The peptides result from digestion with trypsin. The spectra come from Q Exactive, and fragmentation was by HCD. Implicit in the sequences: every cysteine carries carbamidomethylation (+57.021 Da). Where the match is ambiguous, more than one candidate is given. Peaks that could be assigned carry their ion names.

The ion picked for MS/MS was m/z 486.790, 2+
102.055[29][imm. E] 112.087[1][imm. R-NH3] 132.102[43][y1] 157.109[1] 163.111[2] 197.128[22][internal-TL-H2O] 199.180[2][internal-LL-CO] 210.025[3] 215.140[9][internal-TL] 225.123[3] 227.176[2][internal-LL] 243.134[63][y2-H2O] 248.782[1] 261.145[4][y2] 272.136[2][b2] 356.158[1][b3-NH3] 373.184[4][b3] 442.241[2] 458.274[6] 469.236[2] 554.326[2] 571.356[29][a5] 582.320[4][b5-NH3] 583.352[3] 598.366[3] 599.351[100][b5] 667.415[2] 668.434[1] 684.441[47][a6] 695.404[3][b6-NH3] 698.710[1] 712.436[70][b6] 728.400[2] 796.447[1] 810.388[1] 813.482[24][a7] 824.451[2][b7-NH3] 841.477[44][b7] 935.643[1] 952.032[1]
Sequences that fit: {"RDTLLLEL": "confident, 99%"}
PTMs: none
Calculated monoisotopic mass: 971.5651 Da
Matched intensity: 93%
Bond coverage: 5 of 7
Measured neutral mass: 971.565 Da
Cleavage: one end was not made by the enzyme
Residues the ladder does not order: R1-D2